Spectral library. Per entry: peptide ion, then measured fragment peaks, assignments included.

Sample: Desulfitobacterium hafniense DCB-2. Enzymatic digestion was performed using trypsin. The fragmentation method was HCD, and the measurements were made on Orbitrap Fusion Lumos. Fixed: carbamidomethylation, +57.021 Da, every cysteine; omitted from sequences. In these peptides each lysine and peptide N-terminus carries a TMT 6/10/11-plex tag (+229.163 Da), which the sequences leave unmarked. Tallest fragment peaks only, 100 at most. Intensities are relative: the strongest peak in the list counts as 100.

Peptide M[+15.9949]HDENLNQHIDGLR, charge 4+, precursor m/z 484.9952
```
<101.071, 7> "Q immonium"
<102.055, 5> "E immonium"
<110.072, 100> "H immonium"
<112.087, 4> "R-NH3 immonium"
<116.071, 5>
<132.077, 3>
<136.076, 4>
<143.118, 5>
<158.093, 12> "y1-NH3"
<175.119, 39> "y1"
<178.248, 5>
<178.255, 17>
<181.061, 4>
<198.632, 10>
<199.072, 3>
<200.140, 11> "int NL-CO"
<210.632, 3>
<211.108, 4>
<211.640, 61>
<217.082, 8> "int DE-CO"
<220.120, 3>
<221.104, 10>
<223.156, 8> "int HI-CO"
<225.637, 21>
<226.083, 8> "int EN-H2O"
<228.135, 7> "int NL"
<230.171, 26> "tag ion"
<243.639, 37>
<244.093, 5> "int EN"
<245.078, 6> "int DE"
<247.159, 6>
<249.099, 8>
<251.151, 4> "int HI"
<253.094, 4> "int HD"
<257.637, 7> "b2²⁺"
<271.177, 4> "y2-NH3"
<273.213, 4>
<279.158, 3>
<283.151, 33>
<285.213, 7>
<286.141, 7> "int IDG"
<310.189, 4>
<313.208, 21>
<315.151, 22> "b3²⁺"
<318.121, 3>
<328.199, 9> "y3-NH3"
<333.676, 4>
<337.131, 4>
<342.199, 3>
<345.226, 93> "y3"
<347.673, 15>
<355.702, 11> "y6²⁺"
<359.121, 6> "int DEN"
<365.674, 4>
<366.178, 5> "int HID"
<367.272, 5>
<373.179, 3>
<376.278, 3>
<377.207, 12> "b1"
<379.673, 8> "b4²⁺"
<390.697, 5>
<395.690, 4>
<404.695, 28>
<411.219, 4> "y7-NH3²⁺"
<414.184, 4>
<414.293, 6>
<422.274, 5>
<422.696, 5>
<425.216, 6>
<427.688, 4> "b5-H2O²⁺"
<436.694, 32> "b5²⁺"
<438.726, 4>
<443.227, 8> "y4-NH3"
<447.239, 4>
<450.268, 18> "b2-CH4SO"
<460.253, 59> "y4"
<461.236, 5>
<469.496, 3>
<470.237, 7> "int NLNQ"
<493.236, 5> "b6²⁺"
<496.179, 3> "int HDEN"
<514.267, 7> "b2"
<538.289, 3>
<541.746, 6> "b7-NH3²⁺"
<550.258, 8> "b7²⁺"
<558.773, 3>
<565.296, 16> "b3-CH4SO"
<573.338, 56> "y5"
<583.322, 9>
<629.293, 3> "b3"
<694.340, 5> "b4-CH4SO"
<710.397, 26> "y6"
<808.382, 11> "b5-CH4SO"
<821.431, 8> "y7-NH3"
<838.457, 5> "y7"
<872.380, 5> "b5"
<921.467, 4> "b6-CH4SO"
<952.499, 9> "y8"
<1035.508, 10> "b7-CH4SO"
<1099.509, 3> "b7"
```
Estimated probability: 0.99

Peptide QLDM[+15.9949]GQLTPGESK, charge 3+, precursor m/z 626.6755
```
<101.071, 4> "Q immonium"
<110.072, 5>
<136.076, 4>
<152.108, 3>
<155.082, 14> "int PG"
<158.093, 5> "int GQ-CO"
<173.150, 5>
<175.120, 13>
<176.160, 3>
<178.254, 12>
<186.088, 7> "int GQ"
<187.145, 3> "int LT-CO"
<197.129, 3> "int LT-H2O"
<199.072, 3>
<199.108, 3> "int TP"
<215.140, 7> "int LT"
<230.171, 49> "tag ion"
<230.178, 3>
<254.151, 3>
<256.130, 3> "int TPG"
<263.071, 5> "int DM[+15.9949]"
<284.125, 5> "int PGE"
<293.675, 6>
<301.245, 4>
<326.172, 3>
<329.240, 5>
<330.235, 5> "a1"
<333.124, 3> "int M[+15.9949]GQ"
<335.194, 3>
<338.209, 3>
<349.707, 4>
<358.188, 3>
<358.230, 22> "b1"
<363.212, 11>
<367.193, 21>
<367.230, 3>
<372.218, 21>
<373.718, 23> "y5²⁺"
<376.277, 21> "y1"
<386.697, 3>
<395.212, 3>
<395.703, 3>
<404.217, 6>
<418.729, 8>
<427.734, 17>
<442.324, 3>
<443.321, 4> "a2"
<451.235, 4>
<459.731, 3>
<461.765, 3>
<463.310, 39> "y2"
<471.315, 20> "b2"
<558.347, 4> "a3"
<577.352, 3>
<586.342, 57> "b3"
<592.353, 18> "y3"
<594.339, 5>
<594.838, 7>
<613.343, 4>
<631.363, 3> "y4-H2O"
<649.375, 55> "y4"
<655.363, 3>
<669.380, 8> "b4-CH4SO"
<701.369, 5>
<710.407, 3>
<726.401, 14> "b5-CH4SO"
<728.418, 3> "y5-H2O"
<733.379, 18> "b4"
<743.427, 8>
<745.422, 3>
<746.427, 100> "y5"
<753.355, 4>
<790.400, 15> "b5"
<800.436, 5>
<801.441, 6>
<803.449, 4>
<807.427, 4>
<826.465, 9>
<847.475, 7> "y6"
<854.460, 22> "b6-CH4SO"
<882.398, 5>
<890.464, 8> "a6"
<918.458, 34> "b6"
<922.435, 3>
<923.435, 6>
<942.465, 3>
<960.558, 3> "y7"
<964.470, 4>
<965.469, 5>
<967.544, 6> "b7-CH4SO"
<981.466, 4>
<1003.547, 3> "a7"
<1031.543, 7> "b7"
<1050.577, 4>
<1068.593, 3> "b8-CH4SO"
<1094.539, 4>
<1096.549, 14>
<1097.549, 24>
<1132.591, 3> "b8"
<1133.594, 3> "b8 M+1"
```
Estimated probability: 0.99

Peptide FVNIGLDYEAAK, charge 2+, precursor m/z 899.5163
```
<136.076, 3> "Y immonium"
<153.103, 1>
<159.134, 1>
<171.113, 1> "int IG"
<173.150, 4>
<175.157, 2>
<176.160, 7>
<178.248, 1>
<178.255, 5>
<186.153, 3>
<188.160, 9>
<200.140, 3> "int NI-CO"
<214.119, 3> "int VN"
<218.151, 1>
<228.135, 3> "int NI"
<229.167, 1>
<229.187, 2>
<230.171, 100> "tag ion"
<230.177, 4>
<248.182, 1>
<251.104, 3> "int DY-CO"
<279.098, 1> "int DY"
<285.157, 2> "int NIG"
<286.141, 4> "int GLD"
<289.188, 1>
<293.114, 3> "int YE"
<331.256, 1>
<349.245, 31> "a1"
<361.226, 1>
<364.152, 1> "int YEA"
<376.238, 1>
<376.258, 1>
<376.277, 31> "y1"
<377.240, 62> "b1"
<399.226, 2> "int IGLD"
<408.142, 2> "int DYE"
<447.315, 22> "y2"
<476.309, 31> "b2"
<493.336, 2>
<518.353, 26> "y3"
<545.331, 2>
<562.358, 10> "a3"
<590.353, 59> "b3"
<592.341, 1>
<629.385, 2> "y4-H2O"
<647.396, 10> "y4"
<652.333, 1>
<675.442, 13> "a4"
<703.437, 14> "b4"
<760.459, 15> "b5"
<810.460, 24> "y5"
<845.548, 3> "a6"
<846.550, 3>
<873.544, 6> "b6"
<891.011, 3>
<908.468, 1> "y6-NH3"
<925.487, 11> "y6"
<937.468, 1>
<938.469, 2>
<971.547, 2> "b7-NH3"
<988.571, 21> "b7"
<989.574, 27>
<1038.572, 4> "y7"
<1039.575, 5>
<1078.587, 1>
<1095.593, 16> "y8"
<1096.597, 26>
<1105.578, 1>
<1106.582, 1>
<1123.640, 2> "a8"
<1124.643, 2> "a8 M+1"
<1151.636, 4> "b8"
<1152.638, 7>
<1208.678, 4> "y9"
<1209.681, 9>
<1218.660, 1>
<1219.665, 3>
<1252.682, 2> "a9"
<1253.686, 3>
<1264.659, 2>
<1280.677, 5> "b9"
<1281.680, 13>
<1305.705, 1> "y10-NH3"
<1306.699, 2> "y10-NH3 M+1"
<1322.719, 4> "y10"
<1323.724, 11> "a10"
<1334.695, 3> "b10-NH3"
<1351.717, 2> "b10"
<1352.718, 9>
<1404.775, 1> "y11-NH3"
<1421.786, 2> "y11"
<1422.790, 8>
<1423.755, 4>
<1433.765, 1>
<1441.768, 1>
<1569.861, 4>
<1623.877, 3>
<1626.891, 1>
<1640.899, 11>
<1643.907, 4>
```
Estimated probability: 0.99